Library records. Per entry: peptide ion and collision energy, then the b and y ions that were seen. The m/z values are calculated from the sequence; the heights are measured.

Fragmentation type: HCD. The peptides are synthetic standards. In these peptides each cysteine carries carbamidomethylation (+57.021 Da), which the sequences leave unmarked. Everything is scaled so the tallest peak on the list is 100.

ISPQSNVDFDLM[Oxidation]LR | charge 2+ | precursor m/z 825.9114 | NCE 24
[
  175.119	1 y1
  201.123	1 b2
  288.203	1 y2
  298.176	1 b3
  426.235	1 b4
  435.238	1 y3
  513.267	1 b5
  548.323	2 y4
  613.298	1 y10^2
  627.310	1 b6
  663.349	2 y5
  677.327	1 y11^2
  725.853	100 y12^2
  769.369	8 y13^2
  810.418	3 y6
  841.405	1 b8
  925.445	6 y7
  988.473	1 b9
  1024.513	2 y8
  1103.500	1 b10
  1138.556	2 y9
  1216.584	1 b11
  1225.588	5 y10
  1353.647	1 y11
  1363.620	1 b12
  1450.699	1 y12
  1476.704	1 b13
]

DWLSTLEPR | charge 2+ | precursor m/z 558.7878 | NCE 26
[
  175.119	1 y1
  272.172	22 y2
  302.114	95 b2
  308.177	1 y5^2
  401.214	9 y3
  408.235	1 y7^2
  415.198	15 b3
  501.274	1 y8^2
  502.230	4 b4
  514.298	13 y4
  603.277	1 b5
  615.346	22 y5
  702.378	100 y6
  716.361	1 b6
  815.462	72 y7
  845.404	1 b7
]

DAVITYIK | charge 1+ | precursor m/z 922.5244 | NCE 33
[
  147.113	19 y1
  187.071	26 b2
  260.197	24 y2
  286.140	100 b3
  399.224	29 b4
  423.260	33 y3
  500.271	35 b5
  524.308	48 y4
  637.392	18 y5
  663.335	11 b6
  736.460	3 y6
  776.419	3 b7
  807.497	4 y7
]

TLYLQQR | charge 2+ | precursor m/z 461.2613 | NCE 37
[
  175.119	18 y1
  215.139	21 b2
  272.664	1 y4^2
  303.178	7 y2
  378.202	1 b3
  431.236	24 y3
  544.320	44 y4
  707.383	100 y5
  820.468	4 y6
]

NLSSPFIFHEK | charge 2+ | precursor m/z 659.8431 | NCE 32
[
  147.113	39 y1
  228.134	72 b2
  276.155	10 y2
  315.166	24 b3
  413.214	38 y3
  459.248	28 y7^2
  502.764	6 y8^2
  522.269	8 b9^2
  560.283	35 y4
  586.790	17 b10^2
  673.367	14 y5
  820.435	17 y6
  906.472	7 b8
  917.488	100 y7
  1004.520	37 y8
  1091.552	72 y9
]

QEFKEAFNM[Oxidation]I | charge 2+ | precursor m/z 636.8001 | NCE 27
[
  132.102	22 y1
  258.108	53 b2
  279.137	100 y2
  393.180	39 y3
  405.177	20 b3
  497.735	19 b8^2
  540.249	20 y4
  571.253	41 b9^2
  611.286	12 y5
  733.352	20 b6
  868.423	23 y7
  880.420	28 b7
  994.463	25 b8
  1015.492	64 y8
  1144.534	13 y9
]

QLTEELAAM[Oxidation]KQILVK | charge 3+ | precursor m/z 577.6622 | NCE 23
[
  147.113	11 y1
  242.150	13 b2
  246.181	5 y2
  359.265	2 y3
  438.273	4 y7^2
  472.349	1 y4
  473.791	10 y8^2
  509.310	21 y9^2
  565.852	37 y10^2
  630.373	50 y11^2
  694.895	53 y12^2
  745.418	100 y13^2
  801.960	7 y14^2
]

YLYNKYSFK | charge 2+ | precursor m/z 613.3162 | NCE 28
[
  147.113	10 y1
  277.155	35 b2
  294.181	6 y2
  381.213	9 y3
  393.711	2 y6^2
  440.218	3 b3
  466.729	3 b7^2
  475.243	30 y7^2
  531.785	32 y8^2
  544.277	14 y4
  554.261	2 b4
  672.372	11 y5
  682.356	2 b5
  786.414	28 y6
  845.419	3 b6
  932.451	12 b7
  949.478	100 y7
  1062.562	14 y8
  1079.520	3 b8
]